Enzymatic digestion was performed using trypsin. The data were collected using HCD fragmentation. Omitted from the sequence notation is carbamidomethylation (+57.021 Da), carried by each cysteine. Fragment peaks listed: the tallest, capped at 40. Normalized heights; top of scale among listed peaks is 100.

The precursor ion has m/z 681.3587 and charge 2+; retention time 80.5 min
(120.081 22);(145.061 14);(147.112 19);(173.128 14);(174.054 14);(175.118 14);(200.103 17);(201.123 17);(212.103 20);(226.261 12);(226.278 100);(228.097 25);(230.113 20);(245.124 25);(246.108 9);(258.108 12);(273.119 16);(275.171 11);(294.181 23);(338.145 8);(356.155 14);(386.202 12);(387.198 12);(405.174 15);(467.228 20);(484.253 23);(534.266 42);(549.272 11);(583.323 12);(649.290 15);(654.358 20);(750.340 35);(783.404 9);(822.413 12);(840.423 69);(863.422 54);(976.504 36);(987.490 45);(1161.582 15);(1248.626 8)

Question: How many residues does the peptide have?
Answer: The peptide is 12 residues long.

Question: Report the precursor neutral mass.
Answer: In daltons, 1360.703, from (m/z − 1.00728) × 2.

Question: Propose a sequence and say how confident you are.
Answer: LSGQLLTDFPDR
Confidence in the match: 0.99

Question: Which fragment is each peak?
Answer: 863.422 y7; 534.266 y4; 976.504 y8; 750.340 y6; 120.081 Imm-F; 201.123 b2; 273.119 y2-NH3; 649.290 y5; 1161.582 y10; 173.128 a2; 175.118 y1; 386.202 b4; 387.198 y3; 1248.626 y11

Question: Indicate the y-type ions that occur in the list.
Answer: y1, y3, y4, y5, y6, y7, y8, y10 and y11.

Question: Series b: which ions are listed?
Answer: b2 and b4.